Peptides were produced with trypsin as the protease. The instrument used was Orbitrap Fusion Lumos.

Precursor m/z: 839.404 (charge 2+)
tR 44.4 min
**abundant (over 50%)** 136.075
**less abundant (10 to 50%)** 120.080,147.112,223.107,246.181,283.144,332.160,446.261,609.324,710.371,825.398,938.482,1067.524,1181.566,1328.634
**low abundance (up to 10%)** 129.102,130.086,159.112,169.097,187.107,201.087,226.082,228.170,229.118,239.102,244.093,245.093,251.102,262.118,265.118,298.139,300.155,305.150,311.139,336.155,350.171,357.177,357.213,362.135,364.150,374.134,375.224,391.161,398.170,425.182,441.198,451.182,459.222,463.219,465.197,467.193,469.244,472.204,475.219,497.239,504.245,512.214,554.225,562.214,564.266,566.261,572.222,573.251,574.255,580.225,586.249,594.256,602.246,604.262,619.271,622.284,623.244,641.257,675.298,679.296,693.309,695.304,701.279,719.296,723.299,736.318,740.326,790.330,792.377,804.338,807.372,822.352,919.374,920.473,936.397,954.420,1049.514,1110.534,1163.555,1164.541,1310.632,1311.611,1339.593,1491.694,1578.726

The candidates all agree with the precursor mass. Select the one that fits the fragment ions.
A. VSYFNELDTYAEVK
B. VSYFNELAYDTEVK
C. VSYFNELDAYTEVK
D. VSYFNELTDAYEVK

Selected: A, VSYFNELDTYAEVK.

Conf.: confident
Ions assigned: immonium Y = 136.075; y10 = 1181.566; y8 = 938.482; y7 = 825.398; b3-H2O = 332.160; y11 = 1328.634; y6 = 710.371; YF-CO internal = 283.144; y4 = 446.261; y9 = 1067.524; immonium F = 120.080; SY-CO internal = 223.107; y2 = 246.181; y5 = 609.324; y1 = 147.112; y3-H2O = 357.213; b2 = 187.107; FN internal = 262.118; NE internal = 244.093; SY internal = 251.102; y3 = 375.224; a2 = 159.112; b2-H2O = 169.097; b3 = 350.171; YF internal = 311.139; y10-NH3 = 1164.541; FNE internal = 391.161; y9-H2O = 1049.514; y1-H2O = 129.102; y1-NH3 = 130.086; NEL internal = 357.177; b5-NH3 = 594.256; DTYA internal = 451.182; y12 = 1491.694; YFN internal = 425.182; a4 = 469.244; y13 = 1578.726; TYAE internal = 465.197; SYF internal = 398.170; AEV internal = 300.155; YAE internal = 364.150; y11-NH3 = 1311.611; AE internal = 201.087; b6 = 740.326; YFNE internal = 554.225; y11-H2O = 1310.632; YAEV internal = 463.219; NELD internal = 472.204; TYA internal = 336.155; TY internal = 265.118; y10-H2O = 1163.555; NE-H2O internal = 226.082; SYFN internal = 512.214; LD internal = 229.118; FNEL internal = 504.245; b6-NH3 = 723.299; y2-H2O = 228.170; b4 = 497.239; y8-H2O = 920.473